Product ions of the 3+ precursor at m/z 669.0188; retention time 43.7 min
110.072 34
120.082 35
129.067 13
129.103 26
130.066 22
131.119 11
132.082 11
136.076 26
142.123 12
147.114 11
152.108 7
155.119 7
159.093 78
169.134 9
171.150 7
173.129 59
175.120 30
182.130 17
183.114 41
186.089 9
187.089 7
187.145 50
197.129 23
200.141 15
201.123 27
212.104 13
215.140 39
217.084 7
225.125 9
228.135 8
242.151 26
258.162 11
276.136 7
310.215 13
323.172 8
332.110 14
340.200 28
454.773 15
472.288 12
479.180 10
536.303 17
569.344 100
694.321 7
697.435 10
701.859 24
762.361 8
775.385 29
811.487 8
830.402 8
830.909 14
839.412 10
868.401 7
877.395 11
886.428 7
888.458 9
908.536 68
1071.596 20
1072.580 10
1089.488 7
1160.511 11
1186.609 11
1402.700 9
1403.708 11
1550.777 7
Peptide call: LTLQFSEDYPNKPPTVR (99%)
Elemental formula: C91H141N23O28; Precursor error: +1.5 ppm; Intensity explained: 67%; Bonds covered: 12 of 16
Annotation:
175.120: y1 +R
472.288: y4 +PTV
569.344: y5 +P
697.435: y6 +K
811.487: y7 +N
908.536: y8 +P
454.773: y8(2+)
1071.596: y9 +Y
536.303: y9(2+)
1186.609: y10 +D
1402.700: y12 +SE
701.859: y12(2+)
775.385: y13(2+) +F
839.412: y14(2+) +Q
215.140: b2 +LT
228.135: y4-NH3(2+)
830.402: y14-H2O(2+)
830.909: y14-NH3(2+)
197.129: b2-H2O
310.215: b3-H2O
187.145: a2
173.129: internal TV-CO
183.114: internal TV-H2O
201.123: internal TV
212.104: internal PN
217.084: internal SE
242.151: internal LQ
276.136: internal QF
332.110: internal SED
340.200: internal PNK
479.180: internal FSED
120.082: F immonium
136.076: Y immonium
1403.708: y12 iso1

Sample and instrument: Cleavage enzyme: trypsin. Frag. method: HCD.